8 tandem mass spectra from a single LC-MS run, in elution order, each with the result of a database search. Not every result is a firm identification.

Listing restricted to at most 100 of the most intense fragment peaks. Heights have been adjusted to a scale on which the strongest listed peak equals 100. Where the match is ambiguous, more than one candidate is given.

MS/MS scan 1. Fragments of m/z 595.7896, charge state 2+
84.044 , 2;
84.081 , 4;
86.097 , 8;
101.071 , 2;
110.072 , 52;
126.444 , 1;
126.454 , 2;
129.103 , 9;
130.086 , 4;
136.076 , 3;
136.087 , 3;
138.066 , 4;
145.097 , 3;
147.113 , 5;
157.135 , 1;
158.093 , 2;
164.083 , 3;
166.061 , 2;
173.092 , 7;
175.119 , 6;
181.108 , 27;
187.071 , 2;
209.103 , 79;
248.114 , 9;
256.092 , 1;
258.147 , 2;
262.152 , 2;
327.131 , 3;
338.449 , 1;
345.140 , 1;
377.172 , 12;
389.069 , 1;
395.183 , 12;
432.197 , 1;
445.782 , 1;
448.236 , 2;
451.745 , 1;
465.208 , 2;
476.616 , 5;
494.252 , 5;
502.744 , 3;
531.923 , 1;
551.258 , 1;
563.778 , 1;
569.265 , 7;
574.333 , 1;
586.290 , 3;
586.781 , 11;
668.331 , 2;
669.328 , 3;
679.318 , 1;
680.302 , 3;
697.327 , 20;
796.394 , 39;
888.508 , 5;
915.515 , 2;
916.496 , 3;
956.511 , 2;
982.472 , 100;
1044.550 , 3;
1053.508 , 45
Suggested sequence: HAWVQSYGSR - secure, 99%
PTMs: none
Monoisotopic mass: 1189.5629 Da
Cleavages seen: 7 of 9
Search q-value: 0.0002
Order taken from the database: S6-G8
Explained peaks:
- y_8, 982.472
- b_2, 209.103
- immonium H, 110.072
- y_9, 1053.508
- y_7, 796.394
- a_2, 181.108
- y_6, 697.327
- b_3-H2O, 377.172
- b_3, 395.183
- precursor-H2O^2+, 586.781
- y_5, 569.265
- y_1, 175.119
- b_4, 494.252
- immonium Y, 136.076
- y_6-NH3, 680.302
- immonium Q, 101.071
- y_2, 262.152
- y_1-NH3, 158.093
- immonium Q-NH3, 84.044
- y_6-H2O, 679.318
- y_5-H2O, 551.258

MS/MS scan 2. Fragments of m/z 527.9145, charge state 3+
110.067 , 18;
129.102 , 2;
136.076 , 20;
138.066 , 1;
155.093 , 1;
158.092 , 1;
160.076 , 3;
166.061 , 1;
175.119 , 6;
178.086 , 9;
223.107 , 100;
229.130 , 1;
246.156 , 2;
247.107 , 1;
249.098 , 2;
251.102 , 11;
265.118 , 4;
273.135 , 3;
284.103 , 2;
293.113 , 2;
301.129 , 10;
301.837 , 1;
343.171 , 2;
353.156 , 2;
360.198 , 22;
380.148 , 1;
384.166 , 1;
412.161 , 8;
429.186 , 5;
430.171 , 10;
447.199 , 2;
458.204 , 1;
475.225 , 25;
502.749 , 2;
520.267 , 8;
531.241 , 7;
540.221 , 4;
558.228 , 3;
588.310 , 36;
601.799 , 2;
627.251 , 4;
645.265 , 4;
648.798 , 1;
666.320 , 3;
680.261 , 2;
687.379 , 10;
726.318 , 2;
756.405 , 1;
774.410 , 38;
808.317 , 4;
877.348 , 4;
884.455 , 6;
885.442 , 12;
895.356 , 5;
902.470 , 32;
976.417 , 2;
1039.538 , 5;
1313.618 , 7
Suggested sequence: SYEYHQSVIDNAR - secure, 99%
PTMs: none
Monoisotopic mass: 1580.7219 Da
Cleavages seen: 11 of 12
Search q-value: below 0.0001
Order taken from the database: S1-Y2
Explained peaks:
- a_2, 223.107
- y_7, 774.410
- y_5, 588.310
- y_8, 902.470
- y_4, 475.225
- y_3, 360.198
- immonium Y, 136.076
- y_8-NH3, 885.442
- b_2, 251.102
- internal-EYH, 430.171
- internal-YH, 301.129
- y_6, 687.379
- internal-EYH-H2O, 412.161
- y_9^2+, 520.267
- y_11-H2O, 1313.618
- y_1, 175.119
- y_8-H2O, 884.455
- b_7, 895.356
- internal-YHQ, 429.186
- b_7-H2O, 877.348
- internal-YE-CO, 265.118
- internal-EYHQ, 558.228
- y_11^2+, 666.320
- internal-YH-CO, 273.135
- y_2, 246.156
- y_10^2+, 601.799
- b_8-H2O, 976.417
- internal-HQS, 353.156
- y_3-NH3, 343.171
- b_5, 680.261
- internal-YE, 293.113
- y_7-H2O, 756.405
- y_4-NH3, 458.204
- y_1-NH3, 158.092
- b_3, 380.148
- y_2-NH3, 229.130

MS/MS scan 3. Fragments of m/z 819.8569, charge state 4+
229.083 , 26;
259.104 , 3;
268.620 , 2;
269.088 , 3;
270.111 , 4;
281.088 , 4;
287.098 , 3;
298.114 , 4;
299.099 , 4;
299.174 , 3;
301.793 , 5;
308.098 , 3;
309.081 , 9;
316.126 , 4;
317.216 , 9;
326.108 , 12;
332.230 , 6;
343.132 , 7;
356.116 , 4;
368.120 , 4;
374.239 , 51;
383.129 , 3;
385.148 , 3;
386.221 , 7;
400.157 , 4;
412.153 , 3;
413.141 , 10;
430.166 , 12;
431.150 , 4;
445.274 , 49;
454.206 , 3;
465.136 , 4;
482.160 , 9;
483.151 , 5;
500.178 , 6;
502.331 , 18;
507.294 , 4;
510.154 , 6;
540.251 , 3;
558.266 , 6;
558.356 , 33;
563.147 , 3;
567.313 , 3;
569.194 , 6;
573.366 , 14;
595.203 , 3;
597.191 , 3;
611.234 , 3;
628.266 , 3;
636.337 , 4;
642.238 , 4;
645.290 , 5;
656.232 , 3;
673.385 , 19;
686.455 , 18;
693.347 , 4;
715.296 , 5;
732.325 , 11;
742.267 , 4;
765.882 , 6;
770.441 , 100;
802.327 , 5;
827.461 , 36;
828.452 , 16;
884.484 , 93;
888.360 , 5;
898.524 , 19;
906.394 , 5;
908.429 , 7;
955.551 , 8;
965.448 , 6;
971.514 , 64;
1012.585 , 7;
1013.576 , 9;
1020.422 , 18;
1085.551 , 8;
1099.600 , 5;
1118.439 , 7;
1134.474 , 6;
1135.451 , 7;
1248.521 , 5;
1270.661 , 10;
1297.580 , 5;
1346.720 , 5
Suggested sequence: KNNNSSSSSNNNNNN(+0.98)GNNSGNGNSGGPDLAGLGK - outside chance, 35% / KNNNSSSSSNNNNNNGNNSGN(+0.98)GNSGGPDLAGLGK - outside chance, 25% / KNNNSSSSSNNNNN(+0.98)NGNNSGNGNSGGPDLAGLGK - outside chance, 5% / KNNNSSSSSNNNNNNGNN(+0.98)SGNGNSGGPDLAGLGK - outside chance, 5%
Explained peaks for the leading candidate:
- y_8, 770.441
- y_10, 884.484
- y_11, 971.514
- y_4, 374.239
- y_5, 445.274
- y_9, 827.461
- y_6, 558.356
- y_7, 673.385
- b_10, 1020.422
- internal-NNNS, 430.166
- b_7, 732.325
- y_3, 317.216
- y_12, 1085.551
- internal-NNN, 343.132
- b_5, 558.266
- b_11, 1134.474
- b_9, 906.394
- b_6, 645.290
- b_7-NH3, 715.296
- b_12, 1248.521
- b_8-NH3, 802.327
- internal-NNS, 316.126
- internal-NNS-H2O, 298.114
- internal-PDLAGL, 567.313
- internal-NSG, 259.104
- internal-NN(+0.98)G, 287.098
- b_6-NH3, 628.266
- b_4-NH3, 454.206
- b_5-H2O, 540.251

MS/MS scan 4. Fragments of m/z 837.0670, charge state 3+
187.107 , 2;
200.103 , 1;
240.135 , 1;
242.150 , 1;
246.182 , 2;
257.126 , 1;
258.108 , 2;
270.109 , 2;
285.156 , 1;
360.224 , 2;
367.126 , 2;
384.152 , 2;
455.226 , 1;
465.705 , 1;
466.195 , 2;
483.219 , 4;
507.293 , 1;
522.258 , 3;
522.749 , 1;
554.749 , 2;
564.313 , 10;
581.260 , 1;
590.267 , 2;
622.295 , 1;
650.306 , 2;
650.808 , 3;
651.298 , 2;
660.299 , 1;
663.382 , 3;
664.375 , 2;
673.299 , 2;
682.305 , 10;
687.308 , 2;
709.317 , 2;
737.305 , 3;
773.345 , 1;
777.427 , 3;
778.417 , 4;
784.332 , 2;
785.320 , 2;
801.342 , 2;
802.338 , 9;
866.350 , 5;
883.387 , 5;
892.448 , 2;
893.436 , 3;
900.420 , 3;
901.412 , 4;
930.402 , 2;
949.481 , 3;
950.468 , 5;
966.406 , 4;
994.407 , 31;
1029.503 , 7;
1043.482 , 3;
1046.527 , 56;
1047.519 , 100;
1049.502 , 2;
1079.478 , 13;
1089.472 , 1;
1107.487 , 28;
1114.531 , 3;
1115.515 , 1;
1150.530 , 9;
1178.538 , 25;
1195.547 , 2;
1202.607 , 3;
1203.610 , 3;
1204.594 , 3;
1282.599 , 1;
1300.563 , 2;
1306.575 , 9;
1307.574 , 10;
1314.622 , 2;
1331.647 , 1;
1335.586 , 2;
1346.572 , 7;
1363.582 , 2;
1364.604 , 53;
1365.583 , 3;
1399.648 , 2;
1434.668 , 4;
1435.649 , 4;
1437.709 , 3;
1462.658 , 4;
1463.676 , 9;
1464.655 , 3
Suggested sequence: SVEM(+15.99)HHEQLAQGVPGDN(+0.98)VGFNVK - probable, 85%
PTMs: oxidation on M4 and deamidation on N17
Monoisotopic mass: 2508.1703 Da
Cleavages seen: 17 of 22
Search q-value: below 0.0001
Order taken from the database: S1-V2, E3-H6, V22-K23
Explained peaks:
- y_10, 1047.519
- b_8, 994.407
- b_9, 1107.487
- b_10, 1178.538
- b_11 13C, 1307.574
- y_5, 564.313
- b_12^2+, 682.305
- a_10, 1150.530
- b_11, 1306.575
- b_12-NH3, 1346.572
- y_10-H2O, 1029.503
- y_9, 950.468
- b_7, 866.350
- a_8, 966.406
- b_13, 1462.658
- y_7, 778.417
- y_6, 663.382
- b_6, 737.305
- b_10-CH4SO, 1114.531
- y_12, 1203.610
- y_8, 893.436
- internal-EQ, 258.108
- b_8-CH4SO, 930.402
- b_2, 187.107
- internal-PGD, 270.109
- y_2, 246.182
- b_12-H2O^2+, 673.299
- y_3, 360.224
- y_13-NH3, 1314.622
- y_13, 1331.647
- b_10-NH3^2+, 581.260
- internal-QL, 242.150
- y_4, 507.293
- internal-QGV, 285.156
- b_9-H2O, 1089.472
- internal-AQG, 257.126
- internal-AQ, 200.103

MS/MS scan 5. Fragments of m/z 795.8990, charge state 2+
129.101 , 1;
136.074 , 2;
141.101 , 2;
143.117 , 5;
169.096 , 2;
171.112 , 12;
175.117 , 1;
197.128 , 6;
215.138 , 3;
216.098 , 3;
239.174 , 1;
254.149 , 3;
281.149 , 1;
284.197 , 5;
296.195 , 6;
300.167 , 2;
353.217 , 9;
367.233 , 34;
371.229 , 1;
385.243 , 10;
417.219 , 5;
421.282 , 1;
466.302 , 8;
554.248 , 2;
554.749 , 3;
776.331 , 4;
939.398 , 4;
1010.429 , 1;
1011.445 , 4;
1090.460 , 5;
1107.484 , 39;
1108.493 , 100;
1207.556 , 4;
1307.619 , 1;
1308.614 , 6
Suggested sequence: AVITVPAYFN(-17.03)DNQR - favoured, 70%
Explained peaks:
- y_9, 1107.484
- b_4-H2O, 367.233
- b_2, 171.112
- b_4, 385.243
- b_5-H2O, 466.302
- internal-VP, 197.128
- a_2, 143.117
- y_9-NH3, 1090.460
- y_3, 417.219
- b_3, 284.197
- y_7, 939.398
- y_6, 776.331
- internal-IT, 215.138
- internal-PA, 169.096
- immonium Y, 136.074
- internal-PA-CO, 141.101
- y_9^2+, 554.248
- y_1, 175.117
- y_8, 1010.429

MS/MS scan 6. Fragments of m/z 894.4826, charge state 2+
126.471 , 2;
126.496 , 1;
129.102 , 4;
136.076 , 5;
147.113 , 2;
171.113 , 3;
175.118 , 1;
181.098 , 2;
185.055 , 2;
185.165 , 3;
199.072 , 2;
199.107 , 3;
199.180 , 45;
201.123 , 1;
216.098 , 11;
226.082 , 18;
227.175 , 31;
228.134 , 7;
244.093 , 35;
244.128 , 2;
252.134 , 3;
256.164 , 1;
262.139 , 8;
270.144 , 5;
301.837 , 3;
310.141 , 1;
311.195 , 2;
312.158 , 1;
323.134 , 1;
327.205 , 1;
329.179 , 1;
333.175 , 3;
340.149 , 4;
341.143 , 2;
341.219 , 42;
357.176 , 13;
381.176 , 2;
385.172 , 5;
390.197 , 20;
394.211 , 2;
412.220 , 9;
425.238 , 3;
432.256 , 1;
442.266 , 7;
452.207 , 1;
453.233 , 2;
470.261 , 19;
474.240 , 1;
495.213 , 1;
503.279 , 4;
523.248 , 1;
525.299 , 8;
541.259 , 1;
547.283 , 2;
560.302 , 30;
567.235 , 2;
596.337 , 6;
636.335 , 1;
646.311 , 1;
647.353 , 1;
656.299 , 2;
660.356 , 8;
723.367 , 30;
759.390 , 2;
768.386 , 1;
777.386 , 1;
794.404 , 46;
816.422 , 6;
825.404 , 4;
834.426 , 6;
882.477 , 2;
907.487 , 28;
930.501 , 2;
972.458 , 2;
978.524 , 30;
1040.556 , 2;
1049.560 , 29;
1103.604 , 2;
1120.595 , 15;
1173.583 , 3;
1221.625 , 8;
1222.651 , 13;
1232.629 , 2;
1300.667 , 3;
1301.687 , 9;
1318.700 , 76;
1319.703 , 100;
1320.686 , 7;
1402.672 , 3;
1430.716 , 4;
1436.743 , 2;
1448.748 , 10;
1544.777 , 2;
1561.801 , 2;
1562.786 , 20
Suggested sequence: IINEPTAAAIAYGLGAN(+0.98)K - secure, 99%
PTMs: deamidation on N17
Monoisotopic mass: 1786.9465 Da
Cleavages seen: 15 of 17
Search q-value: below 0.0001
Order taken from the database: P5-T6
Explained peaks:
- y_14 13C, 1319.703
- y_14, 1318.700
- y_8, 794.404
- a_2, 199.180
- b_3, 341.219
- internal-NE, 244.093
- b_2, 227.175
- y_10, 978.524
- y_6, 560.302
- y_7, 723.367
- y_11, 1049.560
- y_9, 907.487
- y_4, 390.197
- b_4, 470.261
- internal-NE-H2O, 226.082
- y_12, 1120.595
- internal-INE, 357.176
- internal-NE-CO, 216.098
- internal-PTAAA, 412.220
- y_2, 262.139
- internal-PTAAAI, 525.299
- internal-IN, 228.134
- a_4, 442.266
- immonium Y, 136.076
- internal-PTA, 270.144
- y_5, 503.279
- y_15-NH3, 1430.716
- y_1-H2O, 129.102
- internal-PT, 199.107
- internal-GL, 171.113
- y_3, 333.175
- internal-PTA-H2O, 252.134
- y_1, 147.113
- b_4-NH3, 453.233
- y_16, 1561.801
- internal-NEP, 341.143
- internal-PT-H2O, 181.098
- y_2-H2O, 244.128
- internal-NEP-H2O, 323.134
- y_8-NH3, 777.386
- internal-AAAI, 327.205
- internal-AAI, 256.164

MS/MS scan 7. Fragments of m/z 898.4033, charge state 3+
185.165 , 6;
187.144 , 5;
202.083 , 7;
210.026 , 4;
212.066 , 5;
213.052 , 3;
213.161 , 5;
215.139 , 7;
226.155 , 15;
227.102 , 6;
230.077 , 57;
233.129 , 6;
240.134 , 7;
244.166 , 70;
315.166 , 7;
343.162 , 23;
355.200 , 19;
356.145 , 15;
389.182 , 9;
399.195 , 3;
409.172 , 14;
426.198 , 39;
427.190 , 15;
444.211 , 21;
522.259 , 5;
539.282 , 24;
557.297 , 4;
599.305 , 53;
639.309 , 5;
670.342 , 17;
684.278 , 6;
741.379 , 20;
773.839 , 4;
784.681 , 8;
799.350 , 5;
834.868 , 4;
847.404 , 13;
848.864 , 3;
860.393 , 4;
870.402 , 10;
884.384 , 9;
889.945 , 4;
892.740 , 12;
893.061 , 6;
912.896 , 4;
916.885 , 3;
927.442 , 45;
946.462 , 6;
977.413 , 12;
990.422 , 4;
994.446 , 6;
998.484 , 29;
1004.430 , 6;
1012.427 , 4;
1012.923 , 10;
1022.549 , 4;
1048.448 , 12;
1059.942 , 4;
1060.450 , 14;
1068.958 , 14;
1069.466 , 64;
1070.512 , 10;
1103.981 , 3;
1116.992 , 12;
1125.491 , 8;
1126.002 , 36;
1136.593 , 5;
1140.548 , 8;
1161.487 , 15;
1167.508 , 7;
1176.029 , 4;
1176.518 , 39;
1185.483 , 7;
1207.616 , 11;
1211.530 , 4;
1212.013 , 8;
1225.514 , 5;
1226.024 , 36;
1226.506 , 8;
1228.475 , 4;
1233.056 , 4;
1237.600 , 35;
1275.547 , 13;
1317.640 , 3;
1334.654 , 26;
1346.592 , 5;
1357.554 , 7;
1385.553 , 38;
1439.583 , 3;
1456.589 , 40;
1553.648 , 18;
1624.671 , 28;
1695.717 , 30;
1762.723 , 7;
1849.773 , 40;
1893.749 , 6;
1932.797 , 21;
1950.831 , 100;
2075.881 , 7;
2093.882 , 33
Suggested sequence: DNLTLWTSSEAEAPAAAGEAAPEEPK with a potassium ion in place of a proton (+37.956 Da); the site is not settled - probable, 90%
Explained peaks:
- y_20, 1950.831
- y_2, 244.166
- b_2, 230.077
- y_5, 599.305
- y_9, 927.442
- b_13, 1456.589
- y_19, 1849.773
- b_4-H2O, 426.198
- b_12, 1385.553
- y_13, 1237.600
- b_16, 1695.717
- y_10, 998.484
- b_15, 1624.671
- b_5-H2O, 539.282
- b_3, 343.162
- b_4, 444.211
- y_20-H2O, 1932.797
- y_7, 741.379
- y_3-H2O, 355.200
- b_14, 1553.648
- y_6, 670.342
- internal-PEE, 356.145
- b_4-NH3, 427.190
- y_2-H2O, 226.155
- y_21^2+, 1068.958
- y_21-NH3^2+, 1060.450
- y_22-NH3^2+, 1116.992
- precursor-NH3^3+, 892.740
- y_22^2+, 1125.491
- y_12, 1140.548
- internal-LT, 215.139
- y_18, 1762.723
- y_23-NH3^2+, 1167.508
- a_3, 315.166
- internal-APA, 240.134
- a_2, 202.083
- internal-PE, 227.102
- internal-LT-CO, 187.144
- b_2-H2O, 212.066
- b_5, 557.297
- y_16^2+, 773.839
- y_23^2+, 1176.029
- y_21-H2O^2+, 1059.942
- b_2-NH3, 213.052
- y_19-NH3^2+, 916.885
- b_13-NH3, 1439.583

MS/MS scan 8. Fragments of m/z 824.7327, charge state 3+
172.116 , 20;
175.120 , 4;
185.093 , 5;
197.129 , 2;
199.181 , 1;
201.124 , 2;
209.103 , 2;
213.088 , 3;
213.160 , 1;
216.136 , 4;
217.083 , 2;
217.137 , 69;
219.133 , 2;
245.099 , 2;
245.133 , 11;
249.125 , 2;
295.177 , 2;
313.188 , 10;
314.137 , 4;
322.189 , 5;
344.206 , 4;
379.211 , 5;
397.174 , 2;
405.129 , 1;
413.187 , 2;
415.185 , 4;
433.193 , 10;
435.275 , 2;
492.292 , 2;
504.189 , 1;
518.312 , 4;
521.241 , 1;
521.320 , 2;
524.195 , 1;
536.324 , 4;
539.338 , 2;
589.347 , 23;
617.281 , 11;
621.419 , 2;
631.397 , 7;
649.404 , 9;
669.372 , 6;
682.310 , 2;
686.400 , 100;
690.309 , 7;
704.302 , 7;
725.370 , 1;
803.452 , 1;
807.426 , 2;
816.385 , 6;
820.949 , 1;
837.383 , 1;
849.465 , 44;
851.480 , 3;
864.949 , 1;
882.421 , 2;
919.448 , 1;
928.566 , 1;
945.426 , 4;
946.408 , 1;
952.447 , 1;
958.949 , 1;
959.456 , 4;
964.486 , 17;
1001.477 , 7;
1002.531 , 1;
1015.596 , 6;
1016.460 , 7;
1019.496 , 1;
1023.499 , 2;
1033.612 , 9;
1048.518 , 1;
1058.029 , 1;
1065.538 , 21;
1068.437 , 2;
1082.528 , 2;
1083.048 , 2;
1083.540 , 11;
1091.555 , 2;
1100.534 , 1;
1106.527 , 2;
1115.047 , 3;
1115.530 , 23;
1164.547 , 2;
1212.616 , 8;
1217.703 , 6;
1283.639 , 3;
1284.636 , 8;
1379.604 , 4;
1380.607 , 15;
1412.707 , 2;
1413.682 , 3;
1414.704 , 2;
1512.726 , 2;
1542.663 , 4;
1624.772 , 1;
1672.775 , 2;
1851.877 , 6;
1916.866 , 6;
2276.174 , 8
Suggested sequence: MIPSKPM(+15.99)C(+57.02)VEAFTDYPPLGRF - probable, 90% / M(+15.99)IPSKPMC(+57.02)VEAFTDYPPLGRF - outside chance, 5%
The site of the modification is ambiguous.
PTMs: oxidation on M7 and carbamidomethylation on C8
Monoisotopic mass: 2471.1687 Da
Cleavages seen: 12 of 20
Order taken from the database: M1-I2, P3-V9, R20-F21
Explained peaks for the leading candidate:
- y_6, 686.400
- a_2, 217.137
- y_7, 849.465
- y_5, 589.347
- y_9, 1065.538
- y_8, 964.486
- b_2, 245.133
- internal-PSK, 313.188
- y_10, 1212.616
- y_16-CH4SO, 1851.877
- y_6-NH3, 669.372
- y_2, 322.189
- y_3, 379.211
- internal-PS, 185.093
- internal-SK, 216.136
- y_11, 1283.639
- y_12, 1412.707
- internal-PPLGR, 521.320
- y_5^2+, 295.177
- internal-TD, 217.083
- internal-FT, 249.125
- y_4, 492.292
- internal-PM(+15.99)C(+57.02), 405.129
- y_9-NH3, 1048.518

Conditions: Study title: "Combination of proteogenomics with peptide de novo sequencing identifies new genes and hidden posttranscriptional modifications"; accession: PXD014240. Organism(s): Sordaria macrospora. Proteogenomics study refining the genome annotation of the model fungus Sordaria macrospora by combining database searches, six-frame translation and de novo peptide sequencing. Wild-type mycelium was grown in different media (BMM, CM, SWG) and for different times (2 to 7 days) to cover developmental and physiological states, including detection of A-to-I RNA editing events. The proteins underwent trypsin digestion.